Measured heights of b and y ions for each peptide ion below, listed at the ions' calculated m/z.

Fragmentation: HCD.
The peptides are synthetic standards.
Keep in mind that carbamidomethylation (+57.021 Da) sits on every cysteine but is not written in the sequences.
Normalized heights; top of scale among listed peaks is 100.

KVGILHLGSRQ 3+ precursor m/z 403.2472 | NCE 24
147.076 = 17 = y(1); 228.171 = 4 = b(2);
280.661 = 6 = y(5)++; 324.713 = 36 = b(6)++;
349.191 = 20 = y(6)++; 381.255 = 12 = b(7)++;
405.733 = 16 = y(7)++; 447.231 = 70 = y(4);
490.785 = 100 = y(9)++; 511.360 = 15 = b(5);
540.320 = 99 = y(10)++; 560.315 = 51 = y(5);
648.419 = 15 = b(6); 697.374 = 9 = y(6)

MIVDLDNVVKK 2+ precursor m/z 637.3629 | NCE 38
147.113 = 20 = y(1); 245.132 = 100 = b(2);
275.208 = 52 = y(2); 344.200 = 5 = b(3);
374.276 = 43 = y(3); 408.253 = 7 = y(7)++;
459.227 = 5 = b(4); 465.766 = 8 = y(8)++;
473.345 = 13 = y(4); 515.301 = 8 = y(9)++;
587.388 = 31 = y(5); 702.414 = 29 = y(6);
815.499 = 40 = y(7); 930.525 = 78 = y(8);
1029.594 = 81 = y(9); 1142.678 = 8 = y(10)

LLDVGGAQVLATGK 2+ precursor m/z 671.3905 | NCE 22
147.113 = 12 = y(1); 204.134 = 17 = y(2);
227.175 = 44 = b(2); 305.182 = 9 = y(3);
342.202 = 67 = b(3); 376.219 = 17 = y(4);
441.271 = 23 = b(4); 489.303 = 9 = y(5);
558.306 = 18 = y(12)++; 626.351 = 7 = b(7);
716.430 = 12 = y(7); 844.489 = 23 = y(9);
901.510 = 100 = y(10); 1000.579 = 20 = y(11);
1115.605 = 52 = y(12)